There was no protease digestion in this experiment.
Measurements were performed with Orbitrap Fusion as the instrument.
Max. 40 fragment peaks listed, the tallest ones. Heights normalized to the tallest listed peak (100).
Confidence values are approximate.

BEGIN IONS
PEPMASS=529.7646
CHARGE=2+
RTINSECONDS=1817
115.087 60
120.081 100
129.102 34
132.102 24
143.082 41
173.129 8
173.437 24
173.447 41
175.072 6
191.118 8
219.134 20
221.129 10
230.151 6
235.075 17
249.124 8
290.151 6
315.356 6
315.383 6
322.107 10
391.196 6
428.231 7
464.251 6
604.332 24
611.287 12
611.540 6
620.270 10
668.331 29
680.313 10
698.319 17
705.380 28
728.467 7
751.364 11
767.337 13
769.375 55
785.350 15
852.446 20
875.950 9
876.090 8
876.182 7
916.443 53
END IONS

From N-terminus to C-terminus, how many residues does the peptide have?
The peptide is 10 residues long.

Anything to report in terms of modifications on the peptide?
Yes, it carries oxidation on M7.

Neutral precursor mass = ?
1057.515 Da; that is (m/z − 1.00728) times 2.

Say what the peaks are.
- 115.09: a2+
- 120.08: imm(F)
- 132.10: y1+
- 143.08: b2+
- 175.07: internal SS
- 219.13: y2+
- 221.13: internal FT-CO
- 230.15: internal TK
- 235.08: internal SM(+15.99)
- 249.12: internal FT
- 290.15: b3+
- 322.11: internal SM(+15.99)S
- 391.20: b4+
- 464.25: internal FTKS
- 604.33: y6-CH4SO+
- 668.33: y6+
- 705.38: y7-CH4SO+
- 751.36: y7-H2O+
- 769.38: y7+
- 852.45: y8-CH4SO+
- 916.44: y8+

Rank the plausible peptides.
AAFTKSM(+15.99)SSL (0.99)

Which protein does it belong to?
Golgin subfamily B member 1 (GOLGB1, Q14789), residues 2188 to 2197.

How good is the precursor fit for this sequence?
A theoretical m/z of 529.7630 puts the error at +3.1 ppm.